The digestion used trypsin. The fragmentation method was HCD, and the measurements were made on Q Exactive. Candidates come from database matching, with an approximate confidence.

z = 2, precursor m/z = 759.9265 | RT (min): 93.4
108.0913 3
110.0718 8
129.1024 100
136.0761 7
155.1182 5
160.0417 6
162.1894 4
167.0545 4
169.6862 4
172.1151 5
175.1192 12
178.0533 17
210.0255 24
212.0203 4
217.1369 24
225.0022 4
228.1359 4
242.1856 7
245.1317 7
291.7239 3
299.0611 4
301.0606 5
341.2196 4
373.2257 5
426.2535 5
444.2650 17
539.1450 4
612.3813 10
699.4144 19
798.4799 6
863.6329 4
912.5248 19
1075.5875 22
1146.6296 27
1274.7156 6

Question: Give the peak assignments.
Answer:
m/z 175.1192: y1
m/z 612.3813: y5
m/z 699.4144: y6
m/z 798.4799: y7
m/z 912.5248: y8
m/z 1075.5875: y9
m/z 1146.6296: y10
m/z 1274.7156: y11
m/z 245.1317: b2
m/z 373.2257: b3
m/z 444.2650: b4
m/z 426.2535: b4-H2O
m/z 217.1369: a2
m/z 228.1359: int(NL)
m/z 242.1856: int(LK)
m/z 341.2196: int(NLL)
m/z 136.0761: imm. Y

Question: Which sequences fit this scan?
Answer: MLKAYNVSPNLLR
Conf.: secure

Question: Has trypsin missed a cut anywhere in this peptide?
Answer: 1, namely after K3.